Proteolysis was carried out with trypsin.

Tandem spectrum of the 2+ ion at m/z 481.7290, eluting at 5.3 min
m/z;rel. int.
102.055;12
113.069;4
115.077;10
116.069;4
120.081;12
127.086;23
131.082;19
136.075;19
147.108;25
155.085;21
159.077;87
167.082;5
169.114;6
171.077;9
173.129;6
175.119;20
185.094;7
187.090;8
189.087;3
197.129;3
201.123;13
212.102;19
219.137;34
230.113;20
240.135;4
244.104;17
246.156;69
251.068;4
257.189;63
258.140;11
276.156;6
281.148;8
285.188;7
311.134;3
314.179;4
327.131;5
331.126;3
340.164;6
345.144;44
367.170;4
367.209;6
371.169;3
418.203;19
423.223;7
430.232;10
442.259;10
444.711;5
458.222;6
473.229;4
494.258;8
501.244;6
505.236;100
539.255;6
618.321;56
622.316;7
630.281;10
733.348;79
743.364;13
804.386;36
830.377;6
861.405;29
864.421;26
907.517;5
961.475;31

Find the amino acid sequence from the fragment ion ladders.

Since the precursor at m/z 481.7290 has charge 2+, its neutral mass is 961.443 Da.

y series | from C-terminus | start H2O + H+ (19.018):
y1 175.119: +156.101 = R
y2 246.156: +71.037 = A
y4 418.203: +172.047 = a gap that may be D + G (this step gives no order)
y5 505.236: +87.033 = S
y6 618.321: +113.085 = L/I
y7 733.348: +115.027 = D
y8 804.386: +71.038 = A
y9 861.405: +57.019 = G
Subtracting the last y ion from MH+: 101.05 = T

The b-ion series, read from the N-terminus, with a start of 1.007 (one proton):
b2 159.077: +158.070 = a gap that may be A + S, or G + T (this step gives no order)
b3 230.113: +71.036 = A
b4 345.144: +115.031 = D
b5 458.222: +113.078 = L/I

That gives TGADLS<172.047>AR; these steps do not settle the rest. L = Leu or Ile.

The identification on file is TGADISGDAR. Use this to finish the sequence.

Gap 172.047 -> GD (172.048)
Total: 961.446 Da calculated, 961.443 Da from the precursor.

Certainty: confident, 99%
Ions assigned:
- 505.24: y5
- 159.08: b2
- 733.35: y7
- 246.16: y2
- 618.32: y6
- 345.14: b4
- 804.39: y8
- 861.41: y9
- 175.12: y1
- 230.11: b3
- 212.10: b3-H2O
- 131.08: a2
- 418.20: y4
- 201.12: int IS
- 430.23: a5
- 173.13: int IS-CO
- 458.22: b5
- 327.13: b4-H2O
- 331.13: int SGDA